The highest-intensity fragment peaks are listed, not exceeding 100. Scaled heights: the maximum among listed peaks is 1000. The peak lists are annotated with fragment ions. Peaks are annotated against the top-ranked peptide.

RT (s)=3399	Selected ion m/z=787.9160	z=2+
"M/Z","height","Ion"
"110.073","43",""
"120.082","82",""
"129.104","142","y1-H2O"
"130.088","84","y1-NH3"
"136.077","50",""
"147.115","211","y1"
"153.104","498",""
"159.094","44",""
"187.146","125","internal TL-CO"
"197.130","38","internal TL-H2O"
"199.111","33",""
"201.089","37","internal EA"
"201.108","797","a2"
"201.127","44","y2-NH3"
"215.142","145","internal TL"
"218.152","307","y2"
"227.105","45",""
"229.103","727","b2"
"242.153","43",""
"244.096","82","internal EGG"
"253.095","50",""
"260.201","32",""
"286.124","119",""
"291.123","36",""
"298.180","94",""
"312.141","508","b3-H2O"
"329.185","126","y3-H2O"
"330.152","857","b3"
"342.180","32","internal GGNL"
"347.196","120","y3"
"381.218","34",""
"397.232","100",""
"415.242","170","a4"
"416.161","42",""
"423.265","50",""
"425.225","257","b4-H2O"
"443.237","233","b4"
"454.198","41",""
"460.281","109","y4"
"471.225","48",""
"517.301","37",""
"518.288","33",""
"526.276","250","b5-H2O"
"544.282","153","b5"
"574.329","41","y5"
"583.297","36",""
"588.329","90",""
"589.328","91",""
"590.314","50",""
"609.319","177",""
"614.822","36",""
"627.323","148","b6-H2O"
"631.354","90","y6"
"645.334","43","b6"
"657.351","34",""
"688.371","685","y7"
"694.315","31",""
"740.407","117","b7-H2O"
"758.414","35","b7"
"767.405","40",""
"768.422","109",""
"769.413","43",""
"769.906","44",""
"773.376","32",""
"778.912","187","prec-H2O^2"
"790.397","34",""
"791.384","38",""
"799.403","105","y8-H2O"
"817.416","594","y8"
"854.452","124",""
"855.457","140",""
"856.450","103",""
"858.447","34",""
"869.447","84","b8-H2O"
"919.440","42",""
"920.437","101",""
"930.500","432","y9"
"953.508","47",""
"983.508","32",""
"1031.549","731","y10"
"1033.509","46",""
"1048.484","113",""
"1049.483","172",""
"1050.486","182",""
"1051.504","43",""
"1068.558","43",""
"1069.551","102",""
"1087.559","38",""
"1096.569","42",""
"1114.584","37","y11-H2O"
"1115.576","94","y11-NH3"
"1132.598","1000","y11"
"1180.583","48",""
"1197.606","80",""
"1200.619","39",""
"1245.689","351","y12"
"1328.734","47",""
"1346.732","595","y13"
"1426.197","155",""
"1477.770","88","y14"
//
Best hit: PMTLTTLEGGNLEAK
Match probability: 0.99
PTMs: none | Explained intensity: 72% | From protein: Lipocalin-1 (LCN1, P31025) | Residues: 56-70 | Neutral mass: 1573.817 Da

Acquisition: Derived from Homo sapiens. The method of fragmentation was HCD.